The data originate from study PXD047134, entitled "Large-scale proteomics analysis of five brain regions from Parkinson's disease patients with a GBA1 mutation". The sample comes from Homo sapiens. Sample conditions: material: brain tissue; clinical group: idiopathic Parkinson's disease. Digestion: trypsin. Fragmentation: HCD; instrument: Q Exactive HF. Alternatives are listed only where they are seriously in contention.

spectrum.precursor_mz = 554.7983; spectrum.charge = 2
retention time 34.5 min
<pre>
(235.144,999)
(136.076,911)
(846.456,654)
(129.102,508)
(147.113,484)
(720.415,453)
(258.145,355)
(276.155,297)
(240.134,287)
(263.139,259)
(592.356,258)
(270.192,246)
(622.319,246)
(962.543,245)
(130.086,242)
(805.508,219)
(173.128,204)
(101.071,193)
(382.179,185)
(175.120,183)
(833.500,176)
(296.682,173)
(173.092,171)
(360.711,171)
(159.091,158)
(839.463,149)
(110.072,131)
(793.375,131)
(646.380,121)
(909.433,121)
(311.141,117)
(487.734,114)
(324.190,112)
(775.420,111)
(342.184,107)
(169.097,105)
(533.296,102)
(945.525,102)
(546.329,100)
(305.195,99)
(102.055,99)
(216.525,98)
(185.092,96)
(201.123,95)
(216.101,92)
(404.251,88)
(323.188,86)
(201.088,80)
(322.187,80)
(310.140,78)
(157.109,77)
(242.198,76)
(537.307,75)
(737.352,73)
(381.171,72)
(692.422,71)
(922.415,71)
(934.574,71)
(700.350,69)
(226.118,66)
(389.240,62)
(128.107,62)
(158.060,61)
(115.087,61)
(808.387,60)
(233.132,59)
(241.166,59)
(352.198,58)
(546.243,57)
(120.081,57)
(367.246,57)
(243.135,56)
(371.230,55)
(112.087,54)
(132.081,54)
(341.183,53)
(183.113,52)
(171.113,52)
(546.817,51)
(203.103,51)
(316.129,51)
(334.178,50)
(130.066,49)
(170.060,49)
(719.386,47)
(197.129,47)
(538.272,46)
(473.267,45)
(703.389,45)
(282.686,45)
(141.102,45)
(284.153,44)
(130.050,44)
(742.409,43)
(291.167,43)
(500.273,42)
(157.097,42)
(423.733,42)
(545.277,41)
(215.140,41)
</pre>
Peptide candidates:
#1 YVAEIEKEK | very high
Precursor mass error: +0.8 ppm | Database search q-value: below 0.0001 | Source protein: Proteasome subunit alpha type-7 (PSMA7, O14818) | Residues: 228-236 | Measured neutral mass: 1107.582 Da | Order not fixed by the main ion series: none
Assignments: Imm-E at 102.055 | y1-H2O at 129.102 | y1-NH3 at 130.086 | Imm-Y at 136.076 | y1 at 147.113 | a2 at 235.144 | y2-H2O at 258.145 | b2 at 263.139 | y2 at 276.155 | b3 at 334.178 | internal IEK at 371.230 | y3 at 404.251 | y7^2+ at 423.733 | y8^2+ at 473.267 | internal EIEK at 500.273 | y4 at 533.296 | y5 at 646.380 | y6 at 775.420 | y7 at 846.456 | y8 at 945.525
Likely interfering peptide: RLPPQQIEK [z=2] - b2 at 270.192 | b3 at 367.246 | y3 at 389.240 | b5 at 592.356 | b6 at 720.415 | y6 at 742.409 | b7 at 833.500 | y7 at 839.463 | b8 at 962.543